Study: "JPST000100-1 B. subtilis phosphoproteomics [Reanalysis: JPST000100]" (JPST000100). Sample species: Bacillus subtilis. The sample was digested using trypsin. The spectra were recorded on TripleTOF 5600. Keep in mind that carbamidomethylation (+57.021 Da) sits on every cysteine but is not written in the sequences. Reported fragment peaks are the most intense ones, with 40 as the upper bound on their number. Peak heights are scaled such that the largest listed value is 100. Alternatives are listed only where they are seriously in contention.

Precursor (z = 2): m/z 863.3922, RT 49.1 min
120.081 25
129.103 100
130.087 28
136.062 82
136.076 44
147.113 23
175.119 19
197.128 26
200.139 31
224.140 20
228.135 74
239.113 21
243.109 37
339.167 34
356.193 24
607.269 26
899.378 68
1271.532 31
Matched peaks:
175.119: y(1)
607.269: y(5)
899.378: y(7)
228.135: b(2)
356.193: b(3)
339.167: b(3)-NH3
200.139: a(2)
243.109: int. NQ
136.076: imm. Y
Candidate: INQVDAWYESEESR (0.90)
PTMs: none; Theoretical neutral mass: 1724.7642 Da; Precursor error: +3.3 ppm; Bond coverage: 5 of 13; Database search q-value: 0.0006; Protein: Menaquinol:cytochrome c reductase iron-sulfur subunit (qcrA, P46911); Protein positions: 69-82